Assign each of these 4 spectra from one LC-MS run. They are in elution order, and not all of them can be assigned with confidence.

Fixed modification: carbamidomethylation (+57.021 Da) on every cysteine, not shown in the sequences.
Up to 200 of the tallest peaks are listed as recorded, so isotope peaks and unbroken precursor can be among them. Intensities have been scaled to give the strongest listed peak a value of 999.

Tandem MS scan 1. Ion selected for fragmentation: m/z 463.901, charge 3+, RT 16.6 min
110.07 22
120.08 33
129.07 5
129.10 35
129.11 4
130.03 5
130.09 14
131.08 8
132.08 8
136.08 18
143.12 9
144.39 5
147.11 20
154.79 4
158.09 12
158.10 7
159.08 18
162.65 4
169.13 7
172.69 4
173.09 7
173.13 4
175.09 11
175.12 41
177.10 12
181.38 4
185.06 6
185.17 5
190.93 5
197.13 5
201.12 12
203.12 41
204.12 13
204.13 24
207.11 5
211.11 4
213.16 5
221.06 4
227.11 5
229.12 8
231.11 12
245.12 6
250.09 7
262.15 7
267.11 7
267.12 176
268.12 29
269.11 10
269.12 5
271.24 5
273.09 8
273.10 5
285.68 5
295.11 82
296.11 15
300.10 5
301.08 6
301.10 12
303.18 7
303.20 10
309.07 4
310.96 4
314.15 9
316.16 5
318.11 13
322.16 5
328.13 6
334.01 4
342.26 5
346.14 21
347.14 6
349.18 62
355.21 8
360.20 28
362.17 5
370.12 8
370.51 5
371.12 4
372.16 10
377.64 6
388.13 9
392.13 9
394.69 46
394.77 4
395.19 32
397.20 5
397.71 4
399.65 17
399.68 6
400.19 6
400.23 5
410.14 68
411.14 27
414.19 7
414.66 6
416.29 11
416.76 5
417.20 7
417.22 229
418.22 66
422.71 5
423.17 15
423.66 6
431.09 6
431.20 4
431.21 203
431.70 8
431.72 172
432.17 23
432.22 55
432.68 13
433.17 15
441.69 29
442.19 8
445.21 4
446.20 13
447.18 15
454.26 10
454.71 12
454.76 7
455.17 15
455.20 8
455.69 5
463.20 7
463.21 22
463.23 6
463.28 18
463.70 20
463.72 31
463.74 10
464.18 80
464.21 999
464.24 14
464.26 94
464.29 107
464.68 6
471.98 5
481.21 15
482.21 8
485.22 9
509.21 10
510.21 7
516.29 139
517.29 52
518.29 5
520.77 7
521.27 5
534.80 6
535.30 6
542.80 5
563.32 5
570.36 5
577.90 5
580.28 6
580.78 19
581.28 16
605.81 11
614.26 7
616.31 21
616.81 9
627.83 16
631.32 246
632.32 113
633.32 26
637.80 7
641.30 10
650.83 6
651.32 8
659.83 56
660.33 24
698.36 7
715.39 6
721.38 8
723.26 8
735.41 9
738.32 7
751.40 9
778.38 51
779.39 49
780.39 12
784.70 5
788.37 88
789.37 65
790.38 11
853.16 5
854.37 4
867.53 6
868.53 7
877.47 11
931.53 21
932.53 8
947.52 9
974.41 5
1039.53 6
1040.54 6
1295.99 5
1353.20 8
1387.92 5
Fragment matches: 659.83 (y12²⁺); 129.10 (y1-H2O); 660.33 (y12²⁺+i); 204.13 (y2); 110.07 (imm. H); 931.53 (y9); 616.31 (y11²⁺); 147.11 (y1); 159.08 (b2); 627.83 (y12-CH4SO²⁺); 130.09 (y1-NH3); 416.29 (y4); 303.20 (y3); 735.41 (y7); 616.81 (y11²⁺+i); 131.08 (a2); 932.53 (y9+i); 651.32 (y12-NH3²⁺); 738.32 (b7-H2O); 414.19 (b8²⁺); 534.80 (y10²⁺); 535.30 (y10²⁺+i); 650.83 (y12-H2O²⁺); 867.53 (y9-CH4SO); 974.41 (b9); 563.32 (y5); 570.36 (y6-CH4SO)
Proposed sequence: ASM[+31.9898]HPVTAM[+15.9949]LVGK
Conf.: tentative, 40%

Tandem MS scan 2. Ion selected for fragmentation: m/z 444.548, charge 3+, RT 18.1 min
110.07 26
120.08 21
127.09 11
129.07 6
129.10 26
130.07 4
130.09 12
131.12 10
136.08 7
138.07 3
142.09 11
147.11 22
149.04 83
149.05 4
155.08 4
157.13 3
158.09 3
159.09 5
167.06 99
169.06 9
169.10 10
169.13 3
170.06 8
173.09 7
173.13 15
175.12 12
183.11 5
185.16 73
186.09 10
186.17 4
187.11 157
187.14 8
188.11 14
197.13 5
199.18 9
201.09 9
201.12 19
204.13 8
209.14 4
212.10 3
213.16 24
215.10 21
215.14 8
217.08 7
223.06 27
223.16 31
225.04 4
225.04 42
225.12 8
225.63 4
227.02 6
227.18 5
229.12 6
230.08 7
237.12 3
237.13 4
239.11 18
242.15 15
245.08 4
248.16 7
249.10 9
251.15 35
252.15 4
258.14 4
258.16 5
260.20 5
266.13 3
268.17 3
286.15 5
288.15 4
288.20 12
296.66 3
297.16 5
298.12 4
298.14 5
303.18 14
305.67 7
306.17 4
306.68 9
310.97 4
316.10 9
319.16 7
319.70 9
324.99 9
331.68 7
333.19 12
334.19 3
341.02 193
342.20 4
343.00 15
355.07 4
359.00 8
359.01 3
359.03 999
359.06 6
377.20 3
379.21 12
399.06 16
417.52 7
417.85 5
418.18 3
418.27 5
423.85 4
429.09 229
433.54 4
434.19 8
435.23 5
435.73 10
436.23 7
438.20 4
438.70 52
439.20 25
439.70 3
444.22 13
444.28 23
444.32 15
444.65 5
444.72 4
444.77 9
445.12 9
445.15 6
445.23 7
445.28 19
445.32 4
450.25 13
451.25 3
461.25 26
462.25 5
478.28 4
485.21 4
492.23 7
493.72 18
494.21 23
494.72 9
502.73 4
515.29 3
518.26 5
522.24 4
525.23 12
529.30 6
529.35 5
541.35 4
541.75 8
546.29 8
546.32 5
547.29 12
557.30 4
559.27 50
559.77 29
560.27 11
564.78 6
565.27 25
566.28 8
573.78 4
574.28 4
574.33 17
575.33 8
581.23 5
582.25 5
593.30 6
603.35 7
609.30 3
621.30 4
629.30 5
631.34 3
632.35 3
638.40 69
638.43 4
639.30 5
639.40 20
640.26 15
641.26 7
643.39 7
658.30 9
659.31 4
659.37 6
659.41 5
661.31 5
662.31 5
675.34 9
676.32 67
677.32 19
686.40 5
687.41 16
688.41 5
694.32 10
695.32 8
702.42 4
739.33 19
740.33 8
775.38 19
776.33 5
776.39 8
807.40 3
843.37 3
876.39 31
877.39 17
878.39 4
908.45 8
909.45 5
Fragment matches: 187.11 (a2); 438.70 (y7²⁺); 559.27 (y9²⁺); 876.39 (y7); 559.77 (y9²⁺+i); 110.07 (imm. H); 129.10 (y1-H2O); 439.20 (y7²⁺+i); 494.21 (y8-NH3²⁺); 147.11 (y1); 215.10 (b2); 739.33 (y6); 493.72 (y8-H2O²⁺); 877.39 (y7+i); 640.26 (y5); 188.11 (a2+i); 130.09 (y1-NH3); 525.23 (y4); 560.27 (y9²⁺+2i); 675.34 (b6-NH3); 494.72 (y8-NH3²⁺+i); 740.33 (y6+i); 641.26 (y5+i); 593.30 (b5); 297.16 (b5²⁺); 502.73 (y8²⁺); 258.14 (y2-NH3); 438.20 (y3); 878.39 (y7+2i); 288.15 (b5-H2O²⁺); 439.70 (y7²⁺+2i); 807.40 (b7)
Proposed sequence: DVLQHVDSM[+31.9898]QK
Conf.: fair, 75%

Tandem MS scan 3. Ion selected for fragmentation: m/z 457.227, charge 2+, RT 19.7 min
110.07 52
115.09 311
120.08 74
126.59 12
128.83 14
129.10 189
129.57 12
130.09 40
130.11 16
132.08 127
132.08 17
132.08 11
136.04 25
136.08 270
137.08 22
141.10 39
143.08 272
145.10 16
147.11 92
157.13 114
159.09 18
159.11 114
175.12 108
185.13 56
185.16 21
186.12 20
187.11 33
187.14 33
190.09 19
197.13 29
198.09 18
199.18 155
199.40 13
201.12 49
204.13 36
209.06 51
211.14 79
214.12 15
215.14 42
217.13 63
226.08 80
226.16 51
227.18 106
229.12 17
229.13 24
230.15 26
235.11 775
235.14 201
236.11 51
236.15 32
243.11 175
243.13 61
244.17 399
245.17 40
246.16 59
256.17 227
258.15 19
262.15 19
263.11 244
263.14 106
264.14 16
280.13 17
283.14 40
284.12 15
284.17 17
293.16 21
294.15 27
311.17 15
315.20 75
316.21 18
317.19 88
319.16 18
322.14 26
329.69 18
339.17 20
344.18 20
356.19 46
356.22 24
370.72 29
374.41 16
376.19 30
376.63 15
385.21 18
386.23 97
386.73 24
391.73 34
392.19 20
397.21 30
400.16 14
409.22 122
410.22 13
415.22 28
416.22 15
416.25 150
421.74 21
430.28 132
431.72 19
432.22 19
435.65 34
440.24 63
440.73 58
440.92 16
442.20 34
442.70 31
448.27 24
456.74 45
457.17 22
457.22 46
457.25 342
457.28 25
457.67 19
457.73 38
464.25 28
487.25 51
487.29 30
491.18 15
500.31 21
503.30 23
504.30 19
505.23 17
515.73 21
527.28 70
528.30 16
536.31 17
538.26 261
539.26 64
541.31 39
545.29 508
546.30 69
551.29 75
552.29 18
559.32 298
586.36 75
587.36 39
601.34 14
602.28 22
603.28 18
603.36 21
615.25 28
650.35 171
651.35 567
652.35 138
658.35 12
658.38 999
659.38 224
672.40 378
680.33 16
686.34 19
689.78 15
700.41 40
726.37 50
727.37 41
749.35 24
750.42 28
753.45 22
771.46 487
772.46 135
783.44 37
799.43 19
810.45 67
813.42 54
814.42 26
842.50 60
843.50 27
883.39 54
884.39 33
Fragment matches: 235.11 (a2); 651.35 (y5); 136.08 (imm. Y); 538.26 (y4); 263.11 (b2); 652.35 (y5+i); 409.22 (y3); 175.12 (y1); 539.26 (y4+i); 246.16 (y2); 236.11 (a2+i); 376.19 (b3); 750.42 (y6); 136.04 (a1); 229.13 (y2-NH3); 137.08 (imm. Y+i); 392.19 (y3-NH3); 505.23 (b4); 410.22 (y3+i)
Proposed sequence: M[+31.9898]VIEYAR
Conf.: good, 90%
Intensity explained: 22%
Species: Homo sapiens

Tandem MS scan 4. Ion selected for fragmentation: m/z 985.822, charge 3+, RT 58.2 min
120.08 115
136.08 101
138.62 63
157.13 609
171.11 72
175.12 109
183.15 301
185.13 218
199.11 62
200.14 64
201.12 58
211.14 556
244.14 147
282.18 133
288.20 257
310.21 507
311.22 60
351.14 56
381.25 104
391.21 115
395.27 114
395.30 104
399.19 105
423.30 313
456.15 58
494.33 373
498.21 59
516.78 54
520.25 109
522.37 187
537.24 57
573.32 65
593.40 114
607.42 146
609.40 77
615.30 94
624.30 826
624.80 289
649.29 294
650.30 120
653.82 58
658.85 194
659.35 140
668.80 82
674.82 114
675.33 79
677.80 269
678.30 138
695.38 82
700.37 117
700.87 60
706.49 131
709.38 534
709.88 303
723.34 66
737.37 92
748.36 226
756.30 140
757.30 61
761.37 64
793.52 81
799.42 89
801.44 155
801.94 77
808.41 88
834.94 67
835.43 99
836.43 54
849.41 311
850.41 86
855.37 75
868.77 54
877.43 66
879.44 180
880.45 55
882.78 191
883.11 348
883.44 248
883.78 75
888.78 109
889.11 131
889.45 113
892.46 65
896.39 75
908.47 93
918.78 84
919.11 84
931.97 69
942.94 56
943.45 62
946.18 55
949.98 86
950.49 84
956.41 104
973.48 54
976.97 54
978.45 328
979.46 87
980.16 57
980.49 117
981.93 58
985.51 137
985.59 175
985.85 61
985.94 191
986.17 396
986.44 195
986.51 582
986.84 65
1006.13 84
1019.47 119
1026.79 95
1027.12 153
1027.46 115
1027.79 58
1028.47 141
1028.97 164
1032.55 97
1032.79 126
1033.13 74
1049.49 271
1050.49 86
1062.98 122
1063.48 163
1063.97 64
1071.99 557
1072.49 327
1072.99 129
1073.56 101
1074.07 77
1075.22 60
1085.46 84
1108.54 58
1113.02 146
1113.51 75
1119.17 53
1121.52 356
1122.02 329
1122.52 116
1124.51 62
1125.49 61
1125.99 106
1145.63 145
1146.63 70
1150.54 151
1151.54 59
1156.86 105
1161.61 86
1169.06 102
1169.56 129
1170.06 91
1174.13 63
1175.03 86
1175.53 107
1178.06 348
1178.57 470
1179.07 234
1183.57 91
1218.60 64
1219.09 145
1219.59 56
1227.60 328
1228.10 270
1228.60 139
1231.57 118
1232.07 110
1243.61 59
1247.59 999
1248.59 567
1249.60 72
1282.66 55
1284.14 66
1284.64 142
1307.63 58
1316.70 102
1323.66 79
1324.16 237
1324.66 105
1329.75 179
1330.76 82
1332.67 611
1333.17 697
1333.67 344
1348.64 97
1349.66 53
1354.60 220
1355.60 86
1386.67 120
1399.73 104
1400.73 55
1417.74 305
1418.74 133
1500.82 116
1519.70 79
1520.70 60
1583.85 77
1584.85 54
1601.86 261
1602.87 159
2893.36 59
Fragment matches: none
Proposed sequence: none found

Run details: The sample under study is from Homo sapiens. Sample conditions: material: PBMC-derived macrophages; treatment: untreated; time: 48 h; medium: RPMI-1640 with 5% human serum and M-CSF. Digestion: trypsin. The peptide ions were fragmented by HCD; the mass spectrometer was Orbitrap Exploris 480.